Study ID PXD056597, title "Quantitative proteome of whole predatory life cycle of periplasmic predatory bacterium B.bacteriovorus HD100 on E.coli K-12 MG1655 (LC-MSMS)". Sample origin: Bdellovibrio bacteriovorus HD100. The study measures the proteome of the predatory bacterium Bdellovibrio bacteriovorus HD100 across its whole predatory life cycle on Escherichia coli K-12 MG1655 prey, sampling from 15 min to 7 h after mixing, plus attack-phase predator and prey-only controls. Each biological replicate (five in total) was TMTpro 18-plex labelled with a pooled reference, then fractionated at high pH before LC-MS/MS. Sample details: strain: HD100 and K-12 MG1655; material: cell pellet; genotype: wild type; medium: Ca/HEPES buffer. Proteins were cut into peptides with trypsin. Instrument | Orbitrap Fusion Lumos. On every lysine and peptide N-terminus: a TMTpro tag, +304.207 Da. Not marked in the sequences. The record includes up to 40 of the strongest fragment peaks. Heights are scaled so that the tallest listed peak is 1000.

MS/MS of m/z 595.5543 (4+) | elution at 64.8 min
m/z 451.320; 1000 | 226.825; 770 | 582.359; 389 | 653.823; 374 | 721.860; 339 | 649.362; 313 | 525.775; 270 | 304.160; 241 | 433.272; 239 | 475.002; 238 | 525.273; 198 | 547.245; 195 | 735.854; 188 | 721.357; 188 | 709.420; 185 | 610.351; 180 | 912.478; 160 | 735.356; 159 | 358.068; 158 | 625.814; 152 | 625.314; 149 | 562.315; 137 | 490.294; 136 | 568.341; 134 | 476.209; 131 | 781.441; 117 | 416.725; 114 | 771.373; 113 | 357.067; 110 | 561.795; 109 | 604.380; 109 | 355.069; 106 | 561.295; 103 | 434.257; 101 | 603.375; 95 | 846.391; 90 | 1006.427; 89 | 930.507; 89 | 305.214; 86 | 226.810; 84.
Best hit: ELAYMHAEGYAAGEMK
Chance of being right: 99%
Chemical formula: C93[13C]14H165N21[15N]4O31S2; Mass error: -0.6 ppm; Matched intensity: 38%; Bonds covered: 9 of 15; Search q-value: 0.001; Protein: Glutamine--fructose-6-phosphate aminotransferase [isomerizing] (glmS, Q6MHW0); Measured neutral mass: 2378.188 Da; Stretches of unproven order: L2-Y4, A7-E8, A11-E14
Assigned peaks:
* 451.320 = y1
* 582.359 = y2
* 434.257 = b1
* 781.441 = b4
* 912.478 = b5
* 525.273 = b6 2+
* 625.314 = b8 2+
* 653.823 = b9 2+
* 735.356 = b10 2+
* 305.214 = intact tag
* 625.814 = b8 2+ isotope
* 735.854 = b10 2+ isotope